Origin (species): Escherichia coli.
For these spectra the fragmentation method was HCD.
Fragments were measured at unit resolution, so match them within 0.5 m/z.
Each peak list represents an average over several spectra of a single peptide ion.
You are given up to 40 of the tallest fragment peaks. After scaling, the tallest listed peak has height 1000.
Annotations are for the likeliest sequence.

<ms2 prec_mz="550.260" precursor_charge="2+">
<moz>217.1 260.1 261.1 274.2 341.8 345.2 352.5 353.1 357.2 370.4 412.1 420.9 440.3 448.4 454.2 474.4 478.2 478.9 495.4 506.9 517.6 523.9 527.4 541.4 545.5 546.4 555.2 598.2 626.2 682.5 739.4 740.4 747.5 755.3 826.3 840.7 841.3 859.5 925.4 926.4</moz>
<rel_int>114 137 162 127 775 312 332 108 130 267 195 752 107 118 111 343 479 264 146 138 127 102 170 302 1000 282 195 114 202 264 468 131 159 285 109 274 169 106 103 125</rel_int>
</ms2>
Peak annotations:
274.2: y2
345.2: y3
474.4: y4
545.5: y5
682.5: y6
341.8: y6++
739.4: y7
370.4: y7++
840.7: y8
420.9: y8++
478.2: y9++
506.9: y10++
260.1: b3
555.2: b6
626.2: b7
755.3: b8
826.3: b9
925.4: b10
541.4: p-H2O++
546.4: y5 isotope
740.4: y7 isotope
Possible peptides:
1. SGDTGHAEAVR | secure, 99%
Protein match: Peptide methionine sulfoxide reductase MsrA (msrA, P0A744)
Residues the ladder does not order: none